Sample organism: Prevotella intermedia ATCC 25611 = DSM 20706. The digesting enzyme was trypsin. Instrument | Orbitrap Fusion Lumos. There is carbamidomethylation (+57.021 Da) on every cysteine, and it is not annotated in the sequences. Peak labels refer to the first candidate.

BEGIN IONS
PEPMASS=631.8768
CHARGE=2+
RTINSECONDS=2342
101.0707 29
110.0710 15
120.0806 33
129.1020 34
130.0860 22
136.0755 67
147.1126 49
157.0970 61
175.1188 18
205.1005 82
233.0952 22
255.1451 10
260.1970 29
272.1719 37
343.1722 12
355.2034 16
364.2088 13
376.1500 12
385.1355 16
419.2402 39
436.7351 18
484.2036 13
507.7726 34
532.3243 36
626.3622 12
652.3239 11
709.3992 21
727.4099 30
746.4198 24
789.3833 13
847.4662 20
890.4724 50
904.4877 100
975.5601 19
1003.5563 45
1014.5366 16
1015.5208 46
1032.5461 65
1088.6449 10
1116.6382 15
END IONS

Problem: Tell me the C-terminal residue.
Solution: K, that is, lysine.

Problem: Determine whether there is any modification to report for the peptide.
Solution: No.

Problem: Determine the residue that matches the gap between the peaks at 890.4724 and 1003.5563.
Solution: The residue mass of leucine or isoleucine (L/I) is 113.0841, which matches the gap of 113.0839.

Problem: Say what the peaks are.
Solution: 147.1126: y(1), 260.1970: y(2), 343.1722: b(3), 626.3622: b(6), 727.4099: b(7), 364.2088: b(7)++, 890.4724: b(8), 1003.5563: b(9), 1116.6382: b(10), 129.1020: y(1)-H2O, 130.0860: y(1)-NH3, 709.3992: b(7)-H2O, 355.2034: b(7)-H2O++, 436.7351: b(8)-H2O++, 975.5601: a(9), 1088.6449: a(10), 136.0755: immonium Y

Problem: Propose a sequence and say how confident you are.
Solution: RADAVITYLIK (0.99)